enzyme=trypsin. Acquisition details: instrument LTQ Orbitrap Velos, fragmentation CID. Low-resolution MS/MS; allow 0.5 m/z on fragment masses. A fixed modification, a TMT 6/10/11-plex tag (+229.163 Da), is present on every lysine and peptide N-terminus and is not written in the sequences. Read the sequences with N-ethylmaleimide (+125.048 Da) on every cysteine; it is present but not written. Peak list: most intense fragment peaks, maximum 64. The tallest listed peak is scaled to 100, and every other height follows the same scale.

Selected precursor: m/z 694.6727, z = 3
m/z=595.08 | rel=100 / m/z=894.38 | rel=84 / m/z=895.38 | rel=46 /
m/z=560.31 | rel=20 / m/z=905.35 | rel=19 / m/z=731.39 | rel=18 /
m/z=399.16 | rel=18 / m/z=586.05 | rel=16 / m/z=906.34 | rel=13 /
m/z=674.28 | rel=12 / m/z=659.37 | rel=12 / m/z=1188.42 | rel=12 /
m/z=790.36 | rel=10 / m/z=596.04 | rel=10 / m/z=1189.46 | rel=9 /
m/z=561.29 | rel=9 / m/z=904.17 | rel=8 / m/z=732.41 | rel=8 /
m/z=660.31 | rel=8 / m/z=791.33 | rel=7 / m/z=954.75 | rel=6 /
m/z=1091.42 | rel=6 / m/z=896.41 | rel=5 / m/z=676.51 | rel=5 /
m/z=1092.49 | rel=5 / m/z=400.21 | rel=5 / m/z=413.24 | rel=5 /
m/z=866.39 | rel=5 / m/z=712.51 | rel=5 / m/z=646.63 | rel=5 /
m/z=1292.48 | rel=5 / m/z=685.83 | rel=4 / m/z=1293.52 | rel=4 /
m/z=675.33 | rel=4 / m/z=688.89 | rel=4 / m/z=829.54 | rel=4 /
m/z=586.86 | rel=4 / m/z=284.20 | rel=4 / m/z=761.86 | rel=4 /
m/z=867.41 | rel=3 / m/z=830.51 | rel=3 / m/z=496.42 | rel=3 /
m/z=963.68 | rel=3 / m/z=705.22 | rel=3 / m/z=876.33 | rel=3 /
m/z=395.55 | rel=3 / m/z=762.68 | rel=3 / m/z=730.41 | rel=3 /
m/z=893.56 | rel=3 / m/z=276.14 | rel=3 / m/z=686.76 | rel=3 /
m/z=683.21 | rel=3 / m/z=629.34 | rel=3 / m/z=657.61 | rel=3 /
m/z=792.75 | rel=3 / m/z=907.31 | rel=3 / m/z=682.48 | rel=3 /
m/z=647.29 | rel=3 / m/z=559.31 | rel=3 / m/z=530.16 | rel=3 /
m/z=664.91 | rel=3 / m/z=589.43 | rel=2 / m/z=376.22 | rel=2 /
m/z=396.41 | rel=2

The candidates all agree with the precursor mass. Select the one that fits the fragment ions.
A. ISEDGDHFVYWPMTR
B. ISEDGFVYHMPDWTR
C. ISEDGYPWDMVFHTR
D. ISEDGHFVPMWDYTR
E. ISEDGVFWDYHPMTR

Answer: C
In terms of matched b and y ions, the counts are 10 for A, 9 for B, 20 for C, 9 for D and 11 for E.

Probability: 99%
Labelled peaks:
mz,ion
595.08,y9^2
894.38,b6
895.38,b6 iso1
560.31,y4
905.35,y7
731.39,b5
586.05,y9-18^2 or y9-17^2
906.34,y7 iso1
674.28,b4
659.37,y5
1188.42,y9
790.36,y6
1189.46,y9 iso1
561.29,y4 iso1
904.17,b13^2
732.41,b5 iso1
1091.42,y8
676.51,y10^2
1092.49,y8 iso1
413.24,y3
866.39,a6
1292.48,b9
1293.52,b9 iso1
675.33,b4 iso1
761.86,b11^2
876.33,b6-18
276.14,y2
559.31,b3
589.43,b8^2